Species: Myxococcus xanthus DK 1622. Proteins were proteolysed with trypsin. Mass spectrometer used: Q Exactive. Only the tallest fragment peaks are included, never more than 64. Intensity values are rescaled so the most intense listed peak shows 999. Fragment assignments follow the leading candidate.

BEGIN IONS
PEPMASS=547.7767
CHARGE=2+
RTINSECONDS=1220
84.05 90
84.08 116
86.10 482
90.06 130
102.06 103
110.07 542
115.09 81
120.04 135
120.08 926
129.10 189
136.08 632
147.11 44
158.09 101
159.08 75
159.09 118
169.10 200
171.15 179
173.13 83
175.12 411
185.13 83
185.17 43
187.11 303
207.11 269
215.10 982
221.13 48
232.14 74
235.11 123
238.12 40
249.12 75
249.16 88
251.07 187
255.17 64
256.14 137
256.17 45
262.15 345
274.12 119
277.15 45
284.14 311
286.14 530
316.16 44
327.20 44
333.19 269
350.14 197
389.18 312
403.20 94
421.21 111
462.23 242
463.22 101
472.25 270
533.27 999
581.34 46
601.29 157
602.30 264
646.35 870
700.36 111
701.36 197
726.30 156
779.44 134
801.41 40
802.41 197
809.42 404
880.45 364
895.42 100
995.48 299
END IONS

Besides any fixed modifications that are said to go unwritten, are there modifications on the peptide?
No, nothing to report.

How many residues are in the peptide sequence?
10 residues long.

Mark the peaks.
- y1, 175.12
- y2, 232.14
- y3, 333.19
- y4, 462.23
- y5, 533.27
- y6, 646.35
- y7, 809.42
- y8, 880.45
- y9, 995.48
- b2, 215.10
- b3, 286.14
- y1-NH3, 158.09
- y3-NH3, 316.16
- a2, 187.11
- int TG, 159.08
- int LA, 185.13
- int AY-CO, 207.11
- int AY, 235.11
- int YL-CO, 249.16
- int YL, 277.15
- int DAY, 350.14
- int DAYL, 463.22
- E-H2O immonium, 84.05
- L/I immonium, 86.10
- E immonium, 102.06
- Y immonium, 136.08

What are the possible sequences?
VDAYLAETGR (99%)